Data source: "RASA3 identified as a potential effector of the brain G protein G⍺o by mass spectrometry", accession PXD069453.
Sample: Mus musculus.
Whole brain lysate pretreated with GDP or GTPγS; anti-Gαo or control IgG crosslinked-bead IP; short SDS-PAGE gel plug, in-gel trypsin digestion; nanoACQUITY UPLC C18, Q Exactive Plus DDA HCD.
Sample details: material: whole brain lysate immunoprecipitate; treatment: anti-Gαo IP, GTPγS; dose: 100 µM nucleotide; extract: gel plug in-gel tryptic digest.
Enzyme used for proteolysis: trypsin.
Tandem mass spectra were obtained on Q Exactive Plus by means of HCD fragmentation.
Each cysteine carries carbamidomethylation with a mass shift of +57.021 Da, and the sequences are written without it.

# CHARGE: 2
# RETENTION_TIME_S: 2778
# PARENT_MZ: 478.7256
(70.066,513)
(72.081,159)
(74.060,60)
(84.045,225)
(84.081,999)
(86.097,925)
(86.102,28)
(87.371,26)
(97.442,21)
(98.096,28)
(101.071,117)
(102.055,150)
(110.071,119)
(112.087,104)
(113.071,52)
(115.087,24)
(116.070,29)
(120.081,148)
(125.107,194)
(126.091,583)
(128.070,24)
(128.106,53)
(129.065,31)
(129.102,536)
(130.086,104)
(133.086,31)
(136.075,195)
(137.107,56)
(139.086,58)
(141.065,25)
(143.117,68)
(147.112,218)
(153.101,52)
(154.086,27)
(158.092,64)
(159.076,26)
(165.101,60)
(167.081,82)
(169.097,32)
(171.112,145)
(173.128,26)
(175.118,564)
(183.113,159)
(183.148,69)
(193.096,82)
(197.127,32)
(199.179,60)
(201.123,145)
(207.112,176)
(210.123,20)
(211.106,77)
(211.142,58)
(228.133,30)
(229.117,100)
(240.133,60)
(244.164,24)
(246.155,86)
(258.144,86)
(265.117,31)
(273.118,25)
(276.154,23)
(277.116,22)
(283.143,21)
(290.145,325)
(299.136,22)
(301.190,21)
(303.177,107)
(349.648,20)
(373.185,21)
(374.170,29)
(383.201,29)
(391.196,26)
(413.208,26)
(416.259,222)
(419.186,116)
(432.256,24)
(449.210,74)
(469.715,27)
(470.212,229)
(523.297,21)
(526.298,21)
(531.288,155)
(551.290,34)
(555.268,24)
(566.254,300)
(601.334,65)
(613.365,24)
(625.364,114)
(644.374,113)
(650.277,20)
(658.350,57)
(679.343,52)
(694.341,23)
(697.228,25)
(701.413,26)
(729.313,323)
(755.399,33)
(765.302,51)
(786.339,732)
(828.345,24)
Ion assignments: 175.118 y(1) +R; 290.145 y(2) +D; 419.186 y(3) +E; 566.254 y(4) +F; 729.313 y(5) +Y; 786.339 y(6) +G; 171.112 b(1) +(+42.01)-K; 228.133 b(2) +G; 391.196 b(3) +Y; 158.092 y(1)-NH3; 273.118 y(2)-NH3; 210.123 b(2)-H2O; 211.106 b(2)-NH3; 373.185 b(3)-H2O; 374.170 b(3)-NH3; 650.277 b(5)-NH3; 765.302 b(6)-NH3; 143.117 a(1); 469.715 precursor-H2O++; 470.212 precursor-NH3++; 84.045 Imm-E-H2O; 84.081 Imm-K-NH3; 102.055 Imm-E; 112.087 Imm-R-NH3; 120.081 Imm-F; 136.075 Imm-Y
Rank 1: (+42.01)-KGYFEDR
Match confidence: 90%
Lower-ranked matches: none found
Formula: C43H61N11O14
Precursor mass error: -3.4 ppm
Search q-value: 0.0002
Precursor neutral mass: 955.437 Da